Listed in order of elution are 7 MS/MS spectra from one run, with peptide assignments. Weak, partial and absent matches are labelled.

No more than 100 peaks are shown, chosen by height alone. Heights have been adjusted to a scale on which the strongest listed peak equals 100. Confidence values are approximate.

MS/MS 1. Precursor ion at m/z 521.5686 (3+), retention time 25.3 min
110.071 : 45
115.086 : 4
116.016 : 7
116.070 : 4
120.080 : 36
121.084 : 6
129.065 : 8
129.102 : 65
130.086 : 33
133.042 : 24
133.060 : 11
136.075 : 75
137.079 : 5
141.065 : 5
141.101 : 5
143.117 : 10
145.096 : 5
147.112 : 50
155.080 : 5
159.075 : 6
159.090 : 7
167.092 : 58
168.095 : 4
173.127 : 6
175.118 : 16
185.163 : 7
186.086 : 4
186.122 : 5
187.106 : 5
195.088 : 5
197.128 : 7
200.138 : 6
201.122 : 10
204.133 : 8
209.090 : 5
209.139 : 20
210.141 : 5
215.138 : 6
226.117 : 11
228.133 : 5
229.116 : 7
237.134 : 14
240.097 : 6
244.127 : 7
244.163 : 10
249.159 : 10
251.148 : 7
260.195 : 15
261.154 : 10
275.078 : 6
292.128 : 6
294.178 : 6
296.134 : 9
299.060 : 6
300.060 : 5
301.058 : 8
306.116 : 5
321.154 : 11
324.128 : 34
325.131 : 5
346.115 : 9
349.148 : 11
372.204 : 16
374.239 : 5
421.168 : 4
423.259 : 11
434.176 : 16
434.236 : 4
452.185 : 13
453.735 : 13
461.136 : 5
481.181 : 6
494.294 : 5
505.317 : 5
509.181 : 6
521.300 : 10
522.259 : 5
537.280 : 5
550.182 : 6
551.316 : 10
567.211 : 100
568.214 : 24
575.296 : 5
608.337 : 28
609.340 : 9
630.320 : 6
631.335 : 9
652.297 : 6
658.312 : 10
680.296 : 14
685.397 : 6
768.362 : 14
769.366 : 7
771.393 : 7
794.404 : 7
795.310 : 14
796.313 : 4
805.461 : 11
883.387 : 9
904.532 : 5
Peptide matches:
#1 (cam)-HEQDLDC(cam)GGAYIK	more likely than not, 75%
#2 H(cam)EQDLDC(cam)GGAYIK	less likely, 10%
Positional isomers that this scan does not fully resolve.
Protein: Calreticulin (PHATRDRAFT_41172, B7GDH4); Position in protein: 102-114
Ions assigned (best match): imm H = 110.07, int. GA = 129.07, y1-H2O+ = 129.10, y1-NH3+ = 130.09, imm C(cam) = 133.04, imm Y = 136.08, imm Y M+1 = 137.08, y1+ = 147.11, a1+ = 167.09, a1+ M+1 = 168.10, int. GGA = 186.09, b1+ = 195.09, int. DL-CO = 201.12, int. DL = 229.12, y2+ = 260.20, int. C(cam)GG = 275.08, int. GAY = 292.13, a2+ = 296.13, b2-H2O+ = 306.12, b2+ = 324.13, b2+ M+1 = 325.13, int. C(cam)GGA = 346.12, int. GGAY = 349.15, y3+ = 423.26, b3-H2O+ = 434.18, b3+ = 452.19, y4+ = 494.29, b4-NH3+ = 550.18, y5+ = 551.32, b4+ = 567.21, b4+ M+1 = 568.21, y6+ = 608.34, y6+ M+1 = 609.34, a5+ = 652.30, b5+ = 680.30, y7+ = 768.36, y7+ M+1 = 769.37, y8+ = 883.39

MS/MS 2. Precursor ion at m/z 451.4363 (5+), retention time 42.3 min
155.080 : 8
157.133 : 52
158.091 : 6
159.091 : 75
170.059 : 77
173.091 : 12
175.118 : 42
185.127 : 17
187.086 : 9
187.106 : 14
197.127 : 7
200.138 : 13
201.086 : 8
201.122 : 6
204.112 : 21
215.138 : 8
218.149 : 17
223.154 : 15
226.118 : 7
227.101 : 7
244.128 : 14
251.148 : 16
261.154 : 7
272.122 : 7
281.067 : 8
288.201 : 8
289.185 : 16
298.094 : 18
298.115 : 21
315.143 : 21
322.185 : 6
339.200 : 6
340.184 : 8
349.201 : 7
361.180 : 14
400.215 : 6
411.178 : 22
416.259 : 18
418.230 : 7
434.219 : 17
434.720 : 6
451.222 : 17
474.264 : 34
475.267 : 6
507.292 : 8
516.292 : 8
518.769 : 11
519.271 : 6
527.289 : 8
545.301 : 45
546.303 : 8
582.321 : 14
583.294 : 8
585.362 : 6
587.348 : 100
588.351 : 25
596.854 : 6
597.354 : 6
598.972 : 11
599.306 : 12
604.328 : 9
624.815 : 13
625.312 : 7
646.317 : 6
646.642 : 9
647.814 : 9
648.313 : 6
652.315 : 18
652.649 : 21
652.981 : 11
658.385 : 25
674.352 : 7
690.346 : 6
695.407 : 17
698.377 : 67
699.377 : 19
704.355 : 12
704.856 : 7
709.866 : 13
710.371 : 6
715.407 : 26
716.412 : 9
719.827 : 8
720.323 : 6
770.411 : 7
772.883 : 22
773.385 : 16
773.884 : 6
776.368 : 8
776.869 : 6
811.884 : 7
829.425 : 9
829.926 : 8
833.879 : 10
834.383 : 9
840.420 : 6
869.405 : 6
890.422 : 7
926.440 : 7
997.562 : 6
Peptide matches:
#1 LALC(cam)HIHLEEYREAVEAAK with an M+1 precursor	almost certain, 99%
Intensity explained: 22%; Protein: Clathrin heavy chain (CHC, B7G4Y3); Position in protein: 1238-1256
Ions assigned: a2+ = 157.13, b2+ = 185.13, y2-H2O+ = 200.14, y2-NH3+ = 201.12, y2+ = 218.15, y3+ = 289.19, y4-H2O+ = 400.22, y4+ = 418.23, y9++ = 518.77, y9++ M+1 = 519.27, y10++ = 583.29, y15+++ = 598.97, y15+++ M+1 = 599.31, y11++ = 647.81, y11++ M+1 = 648.31, y16+++ = 652.32, y16+++ M+1 = 652.65, y16+++ M+2 = 652.98, y12++ = 704.36, y12++ M+1 = 704.86, y13++ = 772.88, y13++ M+1 = 773.39, y13++ M+2 = 773.88, y14++ = 829.43, y14++ M+1 = 829.93

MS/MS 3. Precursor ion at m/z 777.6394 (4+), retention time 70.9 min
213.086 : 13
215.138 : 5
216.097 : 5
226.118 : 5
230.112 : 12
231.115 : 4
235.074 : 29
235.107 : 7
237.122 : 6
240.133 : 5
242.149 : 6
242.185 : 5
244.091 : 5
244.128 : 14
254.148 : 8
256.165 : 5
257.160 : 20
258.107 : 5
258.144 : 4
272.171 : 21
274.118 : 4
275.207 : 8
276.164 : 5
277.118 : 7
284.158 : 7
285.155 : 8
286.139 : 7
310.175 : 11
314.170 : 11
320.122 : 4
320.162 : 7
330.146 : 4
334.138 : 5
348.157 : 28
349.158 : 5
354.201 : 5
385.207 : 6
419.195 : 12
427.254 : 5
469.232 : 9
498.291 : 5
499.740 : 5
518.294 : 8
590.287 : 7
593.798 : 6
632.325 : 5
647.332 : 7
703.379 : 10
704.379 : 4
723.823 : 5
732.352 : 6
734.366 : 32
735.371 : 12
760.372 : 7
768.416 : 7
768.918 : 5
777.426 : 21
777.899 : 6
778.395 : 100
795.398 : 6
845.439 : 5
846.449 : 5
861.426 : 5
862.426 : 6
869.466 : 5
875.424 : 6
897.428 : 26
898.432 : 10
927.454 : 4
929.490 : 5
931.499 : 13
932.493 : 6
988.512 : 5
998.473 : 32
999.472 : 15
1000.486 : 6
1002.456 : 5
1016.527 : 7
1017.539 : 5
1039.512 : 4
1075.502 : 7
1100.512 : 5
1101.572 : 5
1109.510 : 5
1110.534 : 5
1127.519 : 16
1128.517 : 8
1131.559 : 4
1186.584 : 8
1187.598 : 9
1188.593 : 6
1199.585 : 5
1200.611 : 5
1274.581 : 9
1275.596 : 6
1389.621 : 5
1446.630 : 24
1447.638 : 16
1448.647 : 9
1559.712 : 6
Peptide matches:
#1 M(ox)SLAIAEILKQEGFIGDFETYSENEKK with an M+1 precursor	almost certain, 99%
Intensity explained: 44%; Protein: Small ribosomal subunit protein uS8c (rps8, A0T0J2); Position in protein: 31-57
Ions assigned: b2+ = 235.07, int. AIA = 256.17, y2+ = 275.21, b3-CH4SO+ = 284.16, int. IGD = 286.14, int. IAE = 314.17, int. GDF = 320.12, a3+ = 320.16, b3-H2O+ = 330.15, int. EGF = 334.14, b3+ = 348.16, b3+ M+1 = 349.16, int. AIAE = 385.21, b4+ = 419.20, int. IAEI = 427.25, y8++ = 499.74, y4+ = 518.29, y5+ = 647.33, y12++ = 723.82, b7+ = 732.35, y6+ = 734.37, y6+ M+1 = 735.37, b8+ = 845.44, b8+ M+1 = 846.45, y7+ = 897.43, y7+ M+1 = 898.43, y8+ = 998.47, y8+ M+1 = 999.47, y17-NH3++ = 1002.46, y9-H2O+ = 1109.51, y9+ = 1127.52, y9+ M+1 = 1128.52, y19++ = 1131.56, y10+ = 1274.58, y11+ = 1389.62, y12+ = 1446.63, y12+ M+1 = 1447.64, y12+ M+2 = 1448.65, y13+ = 1559.71

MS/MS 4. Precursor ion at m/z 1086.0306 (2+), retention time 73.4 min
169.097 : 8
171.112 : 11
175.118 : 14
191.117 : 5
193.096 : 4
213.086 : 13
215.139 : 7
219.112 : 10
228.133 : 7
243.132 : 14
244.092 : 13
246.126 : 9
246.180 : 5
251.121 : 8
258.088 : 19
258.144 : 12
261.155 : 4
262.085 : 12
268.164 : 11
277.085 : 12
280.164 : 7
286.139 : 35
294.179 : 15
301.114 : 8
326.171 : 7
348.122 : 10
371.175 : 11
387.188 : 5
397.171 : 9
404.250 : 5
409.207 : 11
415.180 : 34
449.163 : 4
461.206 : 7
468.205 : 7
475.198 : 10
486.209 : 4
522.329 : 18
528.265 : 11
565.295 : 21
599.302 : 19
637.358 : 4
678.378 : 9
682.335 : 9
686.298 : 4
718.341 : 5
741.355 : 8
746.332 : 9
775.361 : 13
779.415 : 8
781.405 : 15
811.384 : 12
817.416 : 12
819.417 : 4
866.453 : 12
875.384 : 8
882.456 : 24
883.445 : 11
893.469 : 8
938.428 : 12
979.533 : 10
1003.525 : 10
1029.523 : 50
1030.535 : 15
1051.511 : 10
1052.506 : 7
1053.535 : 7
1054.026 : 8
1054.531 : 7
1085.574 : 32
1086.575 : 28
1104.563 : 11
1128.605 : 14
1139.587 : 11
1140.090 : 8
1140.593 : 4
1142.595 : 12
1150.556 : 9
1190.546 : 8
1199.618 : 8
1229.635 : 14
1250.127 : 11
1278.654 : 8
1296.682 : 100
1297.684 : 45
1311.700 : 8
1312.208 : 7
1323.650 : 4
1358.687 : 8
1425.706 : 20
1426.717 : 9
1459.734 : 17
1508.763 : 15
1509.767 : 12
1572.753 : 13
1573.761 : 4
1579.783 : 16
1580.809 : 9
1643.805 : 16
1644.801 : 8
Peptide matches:
#1 DGLELAM(ox)EPAVFTGSDYLVK	more likely than not, 75%
Ions assigned: y2+ = 246.18, a3+ = 258.14, int. PAV = 268.16, b3+ = 286.14, int. AM(ox)E = 348.12, a4+ = 387.19, b4-H2O+ = 397.17, b4+ = 415.18, int. ELAM(ox) = 461.21, y4+ = 522.33, b5+ = 528.27, b6+ = 599.30, y5+ = 637.36, b7-CH4SO+ = 682.34, a7+ = 718.34, b7+ = 746.33, y7+ = 781.41, b8-CH4SO+ = 811.38, b8+ = 875.38, y8+ = 882.46, y9+ = 1029.52, y9+ M+1 = 1030.54, prec-CH4SO++ = 1054.03, prec-CH4SO++ M+1 = 1054.53, y10+ = 1128.61, y11+ = 1199.62, y12-H2O+ = 1278.65, y12+ = 1296.68, y12+ M+1 = 1297.68, y13+ = 1425.71, y13+ M+1 = 1426.72, y14-CH4SO+ = 1508.76, y14-CH4SO+ M+1 = 1509.77, y14+ = 1572.75, y14+ M+1 = 1573.76, y15+ = 1643.81, y15+ M+1 = 1644.80

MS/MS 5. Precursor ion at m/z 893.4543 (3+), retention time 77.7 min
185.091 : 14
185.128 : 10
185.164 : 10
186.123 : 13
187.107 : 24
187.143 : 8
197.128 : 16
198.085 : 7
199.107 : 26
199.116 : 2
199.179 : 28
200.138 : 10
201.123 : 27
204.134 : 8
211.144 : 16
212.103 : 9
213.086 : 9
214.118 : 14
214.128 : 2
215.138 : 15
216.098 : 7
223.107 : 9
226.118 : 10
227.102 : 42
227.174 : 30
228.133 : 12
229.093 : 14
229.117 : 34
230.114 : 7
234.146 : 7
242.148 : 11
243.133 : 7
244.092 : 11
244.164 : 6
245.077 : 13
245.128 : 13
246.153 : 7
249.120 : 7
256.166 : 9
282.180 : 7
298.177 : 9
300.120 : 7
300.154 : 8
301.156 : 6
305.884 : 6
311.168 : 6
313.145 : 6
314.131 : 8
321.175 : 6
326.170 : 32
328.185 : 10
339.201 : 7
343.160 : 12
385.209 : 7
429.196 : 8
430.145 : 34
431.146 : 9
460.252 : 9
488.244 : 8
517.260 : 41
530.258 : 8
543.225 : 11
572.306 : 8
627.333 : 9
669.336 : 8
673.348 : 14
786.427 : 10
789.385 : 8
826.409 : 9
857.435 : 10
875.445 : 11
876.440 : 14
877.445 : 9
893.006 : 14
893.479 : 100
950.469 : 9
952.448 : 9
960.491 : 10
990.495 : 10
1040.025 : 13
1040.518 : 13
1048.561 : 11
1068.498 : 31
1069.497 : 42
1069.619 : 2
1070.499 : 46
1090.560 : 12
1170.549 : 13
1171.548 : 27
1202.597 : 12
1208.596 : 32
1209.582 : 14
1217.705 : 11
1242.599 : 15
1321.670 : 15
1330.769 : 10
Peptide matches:
#1 VSSPEVVEVAEMVLC(cam)GSVNKEISSK with an M+1 precursor	highly likely, 90%
Intensity explained: 11%; Protein: acetylglutamate kinase (PTTT1_LOCUS5746, A0A8J9S0A4); Position in protein: 123-147
Ions assigned: b2+ = 187.11, y2+ = 234.15, y3+ = 321.18, y16++ = 876.44, y18++ = 990.50, y19++ = 1040.03, y19++ M+1 = 1040.52, y10+ = 1048.56, y22++ = 1202.60, y11+ = 1208.60, y12+ = 1321.67

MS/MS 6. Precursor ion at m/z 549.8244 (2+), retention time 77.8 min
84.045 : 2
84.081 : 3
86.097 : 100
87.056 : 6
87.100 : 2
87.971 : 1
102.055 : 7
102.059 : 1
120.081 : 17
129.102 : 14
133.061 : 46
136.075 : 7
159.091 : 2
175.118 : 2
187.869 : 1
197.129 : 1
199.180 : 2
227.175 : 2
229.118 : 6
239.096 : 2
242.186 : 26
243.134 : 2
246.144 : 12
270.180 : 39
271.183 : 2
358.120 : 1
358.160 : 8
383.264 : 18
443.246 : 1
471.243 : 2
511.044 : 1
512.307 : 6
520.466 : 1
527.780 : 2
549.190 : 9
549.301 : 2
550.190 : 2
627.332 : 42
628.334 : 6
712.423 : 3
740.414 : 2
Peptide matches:
#1 (cam)-VLIEDIIIN	more likely than not, 75%
Ions assigned: imm E-H2O = 84.05, imm L/I = 86.10, imm N = 87.06, imm L/I M+1 = 87.10, imm E = 102.06, a1+ = 129.10, y1+ = 133.06, int. LI-CO = 199.18, int. LI = 227.18, y2-NH3+ = 229.12, a2+ = 242.19, int. IE = 243.13, y2+ = 246.14, b2+ = 270.18, b2+ M+1 = 271.18, int. IED = 358.16, b3+ = 383.26, int. LIED = 471.24, b4+ = 512.31, b5+ = 627.33, b5+ M+1 = 628.33, a6+ = 712.42, b6+ = 740.41

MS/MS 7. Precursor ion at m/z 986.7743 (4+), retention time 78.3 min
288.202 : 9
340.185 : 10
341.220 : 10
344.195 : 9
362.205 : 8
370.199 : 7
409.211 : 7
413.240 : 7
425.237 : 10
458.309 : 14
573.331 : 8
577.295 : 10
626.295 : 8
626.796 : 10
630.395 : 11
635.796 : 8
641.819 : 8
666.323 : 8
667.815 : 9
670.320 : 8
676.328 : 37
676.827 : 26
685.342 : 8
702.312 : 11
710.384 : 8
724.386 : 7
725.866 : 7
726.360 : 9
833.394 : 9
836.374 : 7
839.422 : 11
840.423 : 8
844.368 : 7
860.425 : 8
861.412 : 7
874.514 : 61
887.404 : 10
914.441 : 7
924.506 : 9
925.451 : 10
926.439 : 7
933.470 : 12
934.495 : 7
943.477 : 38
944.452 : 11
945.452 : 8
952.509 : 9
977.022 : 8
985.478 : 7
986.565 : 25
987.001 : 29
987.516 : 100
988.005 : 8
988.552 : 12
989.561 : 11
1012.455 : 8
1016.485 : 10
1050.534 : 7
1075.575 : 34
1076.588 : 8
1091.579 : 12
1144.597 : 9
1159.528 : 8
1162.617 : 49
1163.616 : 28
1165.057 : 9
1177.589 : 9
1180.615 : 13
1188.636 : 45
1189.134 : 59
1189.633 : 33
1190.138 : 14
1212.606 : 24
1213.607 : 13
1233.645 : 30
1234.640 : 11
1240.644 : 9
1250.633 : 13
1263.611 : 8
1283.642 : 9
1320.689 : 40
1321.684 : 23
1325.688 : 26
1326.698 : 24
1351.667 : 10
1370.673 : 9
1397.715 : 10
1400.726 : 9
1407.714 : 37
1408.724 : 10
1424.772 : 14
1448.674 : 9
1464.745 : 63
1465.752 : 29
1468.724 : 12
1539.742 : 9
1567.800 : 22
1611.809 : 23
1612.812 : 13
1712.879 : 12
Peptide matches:
#1 VPSTRDEGTPLESVVPVLDTNQALVLC(cam)QTLHDVALR with an M+1 precursor	highly likely, 90%
Intensity explained: 33%; Protein: Uncharacterized protein (PHATRDRAFT_50441, B7GE47); Position in protein: 100-135
Ions assigned: y2+ = 288.20, int. PLE = 340.19, int. PVLD = 425.24, y4+ = 458.31, y5+ = 573.33, b11++ = 577.30, b12++ = 641.82, b13-H2O++ = 676.33, b13-H2O++ M+1 = 676.83, b13++ = 685.34, y6+ = 710.38, b14-H2O++ = 725.87, b14-NH3++ = 726.36, y8+ = 924.51, b9-H2O+ = 925.45, b9-NH3+ = 926.44, y21++ = 1188.64, y21++ M+1 = 1189.13, y21++ M+2 = 1189.63, y21++ M+3 = 1190.14, y10+ = 1212.61, y10+ M+1 = 1213.61, y11+ = 1325.69, y11+ M+1 = 1326.70, b13-H2O+ = 1351.67, y12-NH3+ = 1407.71, y12-NH3+ M+1 = 1408.72, y12+ = 1424.77, b14+ = 1468.72, b15+ = 1567.80

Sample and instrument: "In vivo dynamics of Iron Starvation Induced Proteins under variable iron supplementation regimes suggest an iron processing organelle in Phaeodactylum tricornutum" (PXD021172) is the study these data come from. Taxonomy: Phaeodactylum tricornutum. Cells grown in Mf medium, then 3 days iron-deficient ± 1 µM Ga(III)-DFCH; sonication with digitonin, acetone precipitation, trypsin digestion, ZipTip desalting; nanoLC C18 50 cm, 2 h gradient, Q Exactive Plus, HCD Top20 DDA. Sample details: material: cells. The sample was digested using trypsin. Which instrument? Q Exactive Plus.